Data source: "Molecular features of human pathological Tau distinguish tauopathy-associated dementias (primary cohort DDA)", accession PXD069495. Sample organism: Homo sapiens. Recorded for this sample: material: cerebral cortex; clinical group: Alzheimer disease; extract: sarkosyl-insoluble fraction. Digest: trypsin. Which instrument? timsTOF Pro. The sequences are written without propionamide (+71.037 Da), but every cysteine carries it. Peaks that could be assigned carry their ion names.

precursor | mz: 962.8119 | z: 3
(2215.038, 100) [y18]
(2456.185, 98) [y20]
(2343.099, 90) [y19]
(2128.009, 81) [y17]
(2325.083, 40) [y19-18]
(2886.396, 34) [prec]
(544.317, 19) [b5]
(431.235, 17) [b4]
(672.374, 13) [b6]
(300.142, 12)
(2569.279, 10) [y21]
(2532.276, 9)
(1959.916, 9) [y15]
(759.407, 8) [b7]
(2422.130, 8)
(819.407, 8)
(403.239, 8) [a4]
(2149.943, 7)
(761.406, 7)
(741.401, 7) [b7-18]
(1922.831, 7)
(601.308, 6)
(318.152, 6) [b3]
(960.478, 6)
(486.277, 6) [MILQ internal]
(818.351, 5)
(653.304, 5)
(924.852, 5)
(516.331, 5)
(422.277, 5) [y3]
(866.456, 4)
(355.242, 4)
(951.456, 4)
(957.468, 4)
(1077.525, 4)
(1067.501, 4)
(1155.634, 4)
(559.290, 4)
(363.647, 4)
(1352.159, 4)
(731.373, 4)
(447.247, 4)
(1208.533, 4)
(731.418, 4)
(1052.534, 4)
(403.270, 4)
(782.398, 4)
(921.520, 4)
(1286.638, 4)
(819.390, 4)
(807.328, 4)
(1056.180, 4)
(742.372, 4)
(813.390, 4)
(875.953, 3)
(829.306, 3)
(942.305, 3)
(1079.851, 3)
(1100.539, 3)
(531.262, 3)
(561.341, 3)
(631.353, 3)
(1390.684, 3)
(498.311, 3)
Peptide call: VSMILQSPAFCEELESMIQEQFKK (prob. 90%)
Precursor error: +4.3 ppm; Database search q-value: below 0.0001; Protein: Alpha-adducin (ADD1, P35611); Protein positions: 58-81; Observed mass: 2885.414 Da; Order not fixed by the main ion series: V1-M3, P8-A9, F10-Q21, F22-K24